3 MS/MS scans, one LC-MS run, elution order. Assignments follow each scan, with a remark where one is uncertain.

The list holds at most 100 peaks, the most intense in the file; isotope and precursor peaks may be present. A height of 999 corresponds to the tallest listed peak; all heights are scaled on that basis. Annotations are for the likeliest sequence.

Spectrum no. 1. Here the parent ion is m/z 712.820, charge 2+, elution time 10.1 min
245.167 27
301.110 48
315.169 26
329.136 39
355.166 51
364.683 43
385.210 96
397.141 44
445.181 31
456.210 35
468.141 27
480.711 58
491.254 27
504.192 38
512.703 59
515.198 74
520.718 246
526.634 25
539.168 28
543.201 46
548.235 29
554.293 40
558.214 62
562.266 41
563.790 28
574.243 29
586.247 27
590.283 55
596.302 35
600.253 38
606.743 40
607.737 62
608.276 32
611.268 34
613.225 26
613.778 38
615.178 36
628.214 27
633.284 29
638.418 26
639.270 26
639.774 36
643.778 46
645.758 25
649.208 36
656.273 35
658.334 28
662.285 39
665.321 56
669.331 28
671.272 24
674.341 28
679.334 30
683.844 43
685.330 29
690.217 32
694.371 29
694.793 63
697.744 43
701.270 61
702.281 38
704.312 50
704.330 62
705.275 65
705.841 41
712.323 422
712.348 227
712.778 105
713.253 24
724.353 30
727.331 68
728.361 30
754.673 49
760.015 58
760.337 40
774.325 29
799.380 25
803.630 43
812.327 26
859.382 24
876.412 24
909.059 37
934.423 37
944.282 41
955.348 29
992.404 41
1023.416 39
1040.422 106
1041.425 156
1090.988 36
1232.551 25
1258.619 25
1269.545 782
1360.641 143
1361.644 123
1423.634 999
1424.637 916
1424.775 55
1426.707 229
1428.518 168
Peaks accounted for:
586.25,y4
701.27,y5
1040.42,y8
520.72,y8++
606.74,y10++
385.21,b4
596.30,b6
724.35,b7
812.33,y6-NH3
1023.42,y8-NH3
704.31,parent-NH3++
Leading candidate: VLGDPNQDEYM(+15.99)K
How sure: 90%
Order taken from the database: V1-L2, G3-D4, P5-N6, E9-K12

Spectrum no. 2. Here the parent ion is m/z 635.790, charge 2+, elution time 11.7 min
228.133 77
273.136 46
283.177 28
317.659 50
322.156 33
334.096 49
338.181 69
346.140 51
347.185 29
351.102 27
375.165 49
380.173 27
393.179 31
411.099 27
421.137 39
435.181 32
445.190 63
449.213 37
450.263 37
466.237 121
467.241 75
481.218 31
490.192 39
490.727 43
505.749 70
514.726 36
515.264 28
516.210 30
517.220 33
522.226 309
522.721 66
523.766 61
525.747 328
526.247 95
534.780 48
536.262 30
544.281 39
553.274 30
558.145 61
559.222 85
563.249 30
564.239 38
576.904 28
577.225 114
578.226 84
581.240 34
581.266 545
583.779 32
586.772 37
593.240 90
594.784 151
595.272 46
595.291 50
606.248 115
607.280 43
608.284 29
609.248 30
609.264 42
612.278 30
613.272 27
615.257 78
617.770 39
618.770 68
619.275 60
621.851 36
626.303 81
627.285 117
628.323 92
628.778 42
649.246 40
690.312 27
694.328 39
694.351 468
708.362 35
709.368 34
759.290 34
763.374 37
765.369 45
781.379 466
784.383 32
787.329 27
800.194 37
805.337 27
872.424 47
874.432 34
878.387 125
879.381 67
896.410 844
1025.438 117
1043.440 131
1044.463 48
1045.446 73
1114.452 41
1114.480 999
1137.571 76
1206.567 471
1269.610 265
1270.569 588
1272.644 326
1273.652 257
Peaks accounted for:
338.18,y2
466.24,y3
581.27,y4
694.35,y5
781.38,y6
896.41,y7
1043.44,y8
522.23,y8++
1114.48,y9
607.28,y10++
228.13,b3
375.17,b4
490.19,b5
577.23,b6
690.31,b7
805.34,b8
449.21,y3-NH3
563.25,y4-H2O
564.24,y4-NH3
763.37,y6-H2O
878.39,y7-H2O
1025.44,y8-H2O
559.22,b6-H2O
787.33,b8-H2O
627.29,parent-NH3++
1270.57,parent
421.14,internal AM(+15.99)DS
467.24,y3 iso1
578.23,b6 iso1
Leading candidate: GVAM(+15.99)DSLDQYR
How sure: 99%
Order taken from the database: Y10-R11

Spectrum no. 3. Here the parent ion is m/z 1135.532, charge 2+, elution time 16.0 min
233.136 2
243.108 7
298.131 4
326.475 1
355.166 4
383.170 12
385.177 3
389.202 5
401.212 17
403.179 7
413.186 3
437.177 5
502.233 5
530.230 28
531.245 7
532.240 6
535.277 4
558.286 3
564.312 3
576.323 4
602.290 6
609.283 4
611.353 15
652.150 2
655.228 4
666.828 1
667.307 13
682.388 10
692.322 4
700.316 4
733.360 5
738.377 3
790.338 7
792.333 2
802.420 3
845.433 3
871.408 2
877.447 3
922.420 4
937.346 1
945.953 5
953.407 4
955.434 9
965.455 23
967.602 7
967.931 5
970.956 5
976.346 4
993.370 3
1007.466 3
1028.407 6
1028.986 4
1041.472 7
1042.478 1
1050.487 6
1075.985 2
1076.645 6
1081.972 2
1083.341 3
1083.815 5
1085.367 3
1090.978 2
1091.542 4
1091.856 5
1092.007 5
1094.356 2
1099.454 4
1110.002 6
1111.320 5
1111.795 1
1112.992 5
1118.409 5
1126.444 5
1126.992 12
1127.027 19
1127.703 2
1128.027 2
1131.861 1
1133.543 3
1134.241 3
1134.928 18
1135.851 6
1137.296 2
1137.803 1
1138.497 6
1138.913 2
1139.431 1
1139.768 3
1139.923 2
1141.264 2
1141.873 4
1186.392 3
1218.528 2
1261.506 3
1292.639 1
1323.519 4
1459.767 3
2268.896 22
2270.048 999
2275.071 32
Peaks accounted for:
401.21,y3
611.35,y5
682.39,y6
1041.47,y17++
383.17,b4
530.23,b5
790.34,b7
953.41,b8
1075.99,y18-H2O++
609.28,b6-H2O
532.24,b9-H2O++
1127.03,parent-NH3++
2270.05,parent
Leading candidate: TSGHFPYYQESQYAPIPER
How sure: 60%

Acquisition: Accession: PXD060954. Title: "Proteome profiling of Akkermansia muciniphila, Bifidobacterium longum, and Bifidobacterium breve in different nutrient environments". organism=Akkermansia muciniphila ATCC BAA-835. Experimental condition: strain: ATCC BAA-835; treatment: monoculture; medium: BHI base medium; material: cell pellet; time: 24 h. The digesting enzyme was trypsin. The instrument was timsTOF Pro.